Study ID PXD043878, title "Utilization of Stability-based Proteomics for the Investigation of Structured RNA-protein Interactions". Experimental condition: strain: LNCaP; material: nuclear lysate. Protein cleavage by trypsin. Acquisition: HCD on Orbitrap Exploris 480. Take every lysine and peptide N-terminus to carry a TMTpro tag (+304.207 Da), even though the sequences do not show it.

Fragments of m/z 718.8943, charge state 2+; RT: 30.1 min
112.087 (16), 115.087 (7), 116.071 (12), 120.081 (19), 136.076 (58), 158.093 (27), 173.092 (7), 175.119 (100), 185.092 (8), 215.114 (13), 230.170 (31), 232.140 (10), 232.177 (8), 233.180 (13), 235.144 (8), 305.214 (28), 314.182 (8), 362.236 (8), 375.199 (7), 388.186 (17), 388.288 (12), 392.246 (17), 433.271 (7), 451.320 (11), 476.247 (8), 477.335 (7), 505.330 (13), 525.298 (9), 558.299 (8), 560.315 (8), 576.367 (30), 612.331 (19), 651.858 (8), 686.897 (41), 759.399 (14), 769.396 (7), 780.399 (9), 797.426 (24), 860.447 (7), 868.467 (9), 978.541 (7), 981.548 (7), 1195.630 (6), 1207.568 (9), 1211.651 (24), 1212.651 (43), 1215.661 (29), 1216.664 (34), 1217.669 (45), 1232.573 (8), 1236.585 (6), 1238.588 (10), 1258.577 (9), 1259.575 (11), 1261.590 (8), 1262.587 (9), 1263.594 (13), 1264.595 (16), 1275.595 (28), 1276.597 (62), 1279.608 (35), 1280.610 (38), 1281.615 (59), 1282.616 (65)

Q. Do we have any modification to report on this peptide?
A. Yes, specifically oxidation on M6.

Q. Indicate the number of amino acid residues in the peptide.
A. Residue count: 12.

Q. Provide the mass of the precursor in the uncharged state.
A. 1435.774 Da, where the mass equals 2 times (m/z − 1.00728).

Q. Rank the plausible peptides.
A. SLAPGM[Oxidation]ALGSGR
Confidence: confident
Not ruled out: none in contention

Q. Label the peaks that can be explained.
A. 175.119 = y_1 | 686.897 = precursor-CH4SO^2 | 576.367 = b_3 | 305.214 = cleaved tag | 158.093 = y_1-NH3 | 797.426 = y_9-CH4SO | 392.246 = b_1 | 112.087 = R-NH3 immonium | 215.114 = y_2-NH3 | 505.330 = b_2 | 232.140 = y_2 | 868.467 = y_10-CH4SO | 560.315 = y_6 | 981.548 = y_11-CH4SO | 477.335 = a_2

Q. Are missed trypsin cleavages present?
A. Missed cleavages: none.

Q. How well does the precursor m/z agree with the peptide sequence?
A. -2.6 ppm, based on a calculated m/z of 718.8962.